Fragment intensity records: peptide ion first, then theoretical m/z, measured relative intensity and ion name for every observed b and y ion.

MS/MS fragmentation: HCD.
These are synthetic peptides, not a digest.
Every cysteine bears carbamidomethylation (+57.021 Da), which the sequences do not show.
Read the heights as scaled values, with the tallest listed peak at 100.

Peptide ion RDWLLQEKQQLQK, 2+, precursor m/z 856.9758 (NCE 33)
147.113 27 (y1)
272.135 58 (b2)
275.171 38 (y2)
388.255 45 (y3)
458.215 14 (b3)
516.314 31 (y4)
571.299 65 (b4)
599.322 22 (b9^2+)
644.373 28 (y5)
663.352 42 (b10^2+)
684.383 94 (b5)
719.894 30 (b11^2+)
772.468 20 (y6)
783.923 27 (b12^2+)
812.441 80 (b6)
901.510 11 (y7)
941.484 100 (b7)
1069.579 42 (b8)
1142.653 13 (y9)
1197.637 41 (b9)
1325.696 29 (b10)
1438.780 31 (b11)
1441.816 9 (y11)

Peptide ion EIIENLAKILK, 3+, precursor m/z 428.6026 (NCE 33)
147.113 69 (y1)
243.134 68 (b2)
260.197 38 (y2)
286.710 6 (y5^2+)
343.252 16 (y6^2+)
373.281 38 (y3)
400.274 30 (y7^2+)
464.795 71 (y8^2+)
501.376 36 (y4)
521.337 46 (y9^2+)
572.413 100 (y5)
685.497 52 (y6)
799.540 81 (y7)
928.583 50 (y8)

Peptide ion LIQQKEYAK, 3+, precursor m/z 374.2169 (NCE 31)
147.113 100 (y1)
218.150 60 (y2)
227.175 18 (b2)
319.679 8 (y5^2+)
355.234 2 (b3)
381.213 69 (y3)
383.708 5 (y6^2+)
447.738 19 (y7^2+)
504.280 46 (y8^2+)
510.256 62 (y4)
638.351 61 (y5)
740.430 2 (b6)
766.409 64 (y6)
894.468 20 (y7)